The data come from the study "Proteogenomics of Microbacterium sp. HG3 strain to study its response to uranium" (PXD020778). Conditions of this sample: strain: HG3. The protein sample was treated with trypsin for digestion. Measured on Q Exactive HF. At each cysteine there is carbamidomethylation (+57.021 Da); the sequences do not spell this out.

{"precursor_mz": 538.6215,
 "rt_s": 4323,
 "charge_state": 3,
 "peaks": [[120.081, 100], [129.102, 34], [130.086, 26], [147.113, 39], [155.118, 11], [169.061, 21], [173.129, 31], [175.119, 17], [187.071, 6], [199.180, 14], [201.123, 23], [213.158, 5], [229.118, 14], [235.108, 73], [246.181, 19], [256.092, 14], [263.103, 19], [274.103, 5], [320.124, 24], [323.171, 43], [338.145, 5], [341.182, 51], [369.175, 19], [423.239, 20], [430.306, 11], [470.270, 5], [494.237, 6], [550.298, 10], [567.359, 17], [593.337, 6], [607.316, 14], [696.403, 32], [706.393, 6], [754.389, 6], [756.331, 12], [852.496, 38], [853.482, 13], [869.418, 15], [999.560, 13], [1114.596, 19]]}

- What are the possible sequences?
  1. EGSLIDFGVEHAIVK (prob. 99%)

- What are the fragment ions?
  * 120.081 = F immonium
* 129.102 = y1-H2O+
* 130.086 = y1-NH3+
* 147.113 = y1+
* 169.061 = b2-H2O+
* 173.129 = internal SL-CO
* 187.071 = b2+
* 201.123 = internal SL
* 213.158 = internal IV
* 229.118 = internal ID
* 235.108 = internal DF-CO
* 246.181 = y2+
* 256.092 = b3-H2O+
* 263.103 = internal DF
* 274.103 = b3+
* 320.124 = internal DFG
* 338.145 = internal EHA
* 369.175 = b4-H2O+
* 430.306 = y4+
* 567.359 = y5+
* 696.403 = y6+
* 852.496 = y8+
* 999.560 = y9+
* 1114.596 = y10+

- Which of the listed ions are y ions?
  y1, y2, y4, y5, y6, y8, y9 and y10.